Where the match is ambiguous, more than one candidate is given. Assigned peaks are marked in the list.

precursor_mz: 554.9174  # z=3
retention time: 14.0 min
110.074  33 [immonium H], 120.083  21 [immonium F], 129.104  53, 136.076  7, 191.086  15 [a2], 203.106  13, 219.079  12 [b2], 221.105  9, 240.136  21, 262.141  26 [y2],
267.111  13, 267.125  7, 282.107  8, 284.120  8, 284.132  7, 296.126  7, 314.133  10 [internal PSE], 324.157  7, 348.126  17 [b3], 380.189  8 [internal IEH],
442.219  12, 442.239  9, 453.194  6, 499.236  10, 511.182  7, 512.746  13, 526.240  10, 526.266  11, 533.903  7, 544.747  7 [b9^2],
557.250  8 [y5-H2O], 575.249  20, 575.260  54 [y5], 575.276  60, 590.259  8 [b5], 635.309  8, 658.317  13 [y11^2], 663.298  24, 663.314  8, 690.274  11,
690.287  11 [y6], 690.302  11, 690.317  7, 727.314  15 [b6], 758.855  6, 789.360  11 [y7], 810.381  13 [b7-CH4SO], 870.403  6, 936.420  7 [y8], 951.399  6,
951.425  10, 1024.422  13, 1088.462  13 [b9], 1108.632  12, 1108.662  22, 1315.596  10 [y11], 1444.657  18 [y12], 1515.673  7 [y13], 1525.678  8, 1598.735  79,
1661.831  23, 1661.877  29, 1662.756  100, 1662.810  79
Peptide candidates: {"M(+15.99)AEIEHFVDPSEKD": "99%"}
PTMs: oxidation on M1; Molecular formula: C71H107N17O27S; Monoisotopic mass: 1661.7243 Da; Precursor mass error: +3.6 ppm; Matched intensity: 30%; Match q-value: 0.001; Taxon: Homo sapiens; Observed mass: 1661.730 Da; Order not shown by the fragments: I4-E5, P10-E12, K13-D14

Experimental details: Taxonomy: Homo sapiens. The sample: run type: fraction series; strain: IHW09084; material: HLA-homozygous B lymphoblastoid cells; medium: RPMI with 15% fetal bovine serum and sodium pyruvate; extract: HLA-DQ-bound peptides (SPVL3 antibody affinity eluate); fraction: RP-HPLC fraction 20. Was there a digestion step? No, the peptides were measured without protease treatment. Which instrument? TripleTOF 5600.